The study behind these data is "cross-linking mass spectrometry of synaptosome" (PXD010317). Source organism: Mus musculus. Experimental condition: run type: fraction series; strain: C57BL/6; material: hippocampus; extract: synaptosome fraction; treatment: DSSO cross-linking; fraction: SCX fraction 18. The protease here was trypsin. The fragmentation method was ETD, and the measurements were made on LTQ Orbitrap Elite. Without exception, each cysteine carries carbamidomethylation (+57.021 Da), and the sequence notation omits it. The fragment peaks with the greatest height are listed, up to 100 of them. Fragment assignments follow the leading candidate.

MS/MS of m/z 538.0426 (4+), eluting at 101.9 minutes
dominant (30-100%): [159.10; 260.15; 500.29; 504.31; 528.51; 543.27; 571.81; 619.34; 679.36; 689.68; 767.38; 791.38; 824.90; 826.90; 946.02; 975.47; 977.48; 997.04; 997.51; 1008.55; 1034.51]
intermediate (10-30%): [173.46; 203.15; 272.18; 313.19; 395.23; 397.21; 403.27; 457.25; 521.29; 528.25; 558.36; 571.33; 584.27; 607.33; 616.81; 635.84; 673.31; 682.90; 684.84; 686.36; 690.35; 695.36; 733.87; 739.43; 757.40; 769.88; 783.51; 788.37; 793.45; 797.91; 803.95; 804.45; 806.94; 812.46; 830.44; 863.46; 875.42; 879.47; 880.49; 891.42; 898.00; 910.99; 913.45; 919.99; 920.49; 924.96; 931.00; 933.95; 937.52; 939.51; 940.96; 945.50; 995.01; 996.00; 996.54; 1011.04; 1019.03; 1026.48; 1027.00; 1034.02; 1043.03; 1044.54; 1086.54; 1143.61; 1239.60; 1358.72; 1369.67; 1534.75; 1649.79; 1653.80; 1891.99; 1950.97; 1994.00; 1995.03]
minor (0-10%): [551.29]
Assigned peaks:
z(1): 159.10
z(2): 260.15
z(3): 397.21
z(5): 673.31
z(8)²⁺: 521.29
z(9)²⁺: 571.81
z(10)²⁺: 607.33
z(11)²⁺: 635.84
z(12)²⁺: 679.36
c(3): 313.19
c(8): 793.45
c(9): 880.49
c(10): 937.52
c(11): 1008.55
c(15)²⁺: 739.43
c(16)²⁺: 803.95
c(18)²⁺: 946.02
c(19)²⁺: 996.54
z(12)+H: 1358.72
c(16)²⁺+i: 804.45
c(19)²⁺+i: 997.04
Top hit: TPPVPANVSGATVLREFHTR
Chance of being right: 0.99
Other contenders: -
Modifications: none
Monoisotopic mass: 2148.1440 Da
Explained intensity: 25%
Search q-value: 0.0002
Taxon: Mus musculus